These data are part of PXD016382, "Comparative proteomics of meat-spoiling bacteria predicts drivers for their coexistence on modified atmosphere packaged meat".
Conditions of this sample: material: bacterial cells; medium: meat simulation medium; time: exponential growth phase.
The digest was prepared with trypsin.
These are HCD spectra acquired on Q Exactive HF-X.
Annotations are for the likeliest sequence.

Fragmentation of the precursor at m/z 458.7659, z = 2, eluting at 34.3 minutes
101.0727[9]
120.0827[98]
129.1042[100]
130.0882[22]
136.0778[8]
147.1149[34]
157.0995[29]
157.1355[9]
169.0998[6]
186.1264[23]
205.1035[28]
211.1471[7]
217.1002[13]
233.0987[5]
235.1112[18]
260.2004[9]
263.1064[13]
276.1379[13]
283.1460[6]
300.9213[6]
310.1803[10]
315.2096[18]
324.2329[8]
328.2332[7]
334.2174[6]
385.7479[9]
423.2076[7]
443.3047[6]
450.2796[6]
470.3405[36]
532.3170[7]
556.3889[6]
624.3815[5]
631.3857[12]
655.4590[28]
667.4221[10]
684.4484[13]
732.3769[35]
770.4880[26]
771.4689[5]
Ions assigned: 147.1149: y1, 532.3170: y5, 631.3857: y6, 130.0882: y1-NH3
Sequence: N[Deamidated]GIVTVNAK
Probability: 65%
Next best: none found